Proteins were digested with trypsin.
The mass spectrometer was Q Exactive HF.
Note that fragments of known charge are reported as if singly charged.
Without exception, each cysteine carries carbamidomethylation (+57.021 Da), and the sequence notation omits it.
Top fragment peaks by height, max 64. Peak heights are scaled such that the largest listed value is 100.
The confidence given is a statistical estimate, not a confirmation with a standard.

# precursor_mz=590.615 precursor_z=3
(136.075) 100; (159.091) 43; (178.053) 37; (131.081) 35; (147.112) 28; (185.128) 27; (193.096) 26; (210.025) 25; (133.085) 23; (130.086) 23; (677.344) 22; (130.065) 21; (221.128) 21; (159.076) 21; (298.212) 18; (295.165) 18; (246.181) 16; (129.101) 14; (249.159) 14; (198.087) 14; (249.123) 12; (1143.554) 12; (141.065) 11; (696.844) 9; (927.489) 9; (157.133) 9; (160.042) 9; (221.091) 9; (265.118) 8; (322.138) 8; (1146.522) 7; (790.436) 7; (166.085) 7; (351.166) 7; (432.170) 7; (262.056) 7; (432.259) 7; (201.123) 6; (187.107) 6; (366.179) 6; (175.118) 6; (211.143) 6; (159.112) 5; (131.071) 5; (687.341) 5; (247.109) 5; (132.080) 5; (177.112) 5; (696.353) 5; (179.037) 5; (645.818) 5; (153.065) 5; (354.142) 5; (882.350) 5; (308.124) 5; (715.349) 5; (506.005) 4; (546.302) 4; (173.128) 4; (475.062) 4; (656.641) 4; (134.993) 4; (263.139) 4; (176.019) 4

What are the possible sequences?
- ASGYTFTDHIMNWVK (99%)

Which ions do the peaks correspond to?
[(136.075, "imm Y"), (159.091, "imm W"), (131.081, "a2"), (147.112, "y1"), (193.096, "internal GY-CO"), (130.086, "y1-NH3"), (677.344, "y5"), (221.128, "internal TF-CO"), (159.076, "b2"), (246.181, "y2"), (129.101, "y1-H2O"), (198.087, "b3-H2O"), (249.123, "internal TF"), (1143.554, "y9"), (141.065, "b2-H2O"), (927.489, "y7"), (221.091, "internal GY"), (265.118, "internal YT"), (322.138, "internal GYT"), (432.170, "internal MNW"), (432.259, "y3"), (366.179, "internal DHI"), (687.341, "y11-H2O++"), (247.109, "internal YT-H2O"), (645.818, "y10++"), (354.142, "internal TDH"), (308.124, "internal SGY"), (546.302, "y4")]

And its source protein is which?
Immunoglobulin heavy variable V1-11 (Ighv1-11, A0A0A6YWI9), residues 43 to 57.

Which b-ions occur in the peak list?
b2.

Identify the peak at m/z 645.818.
Identity of m/z 645.818: y10++ - the last 10 residues (FTDHIMNWVK), charge 2+.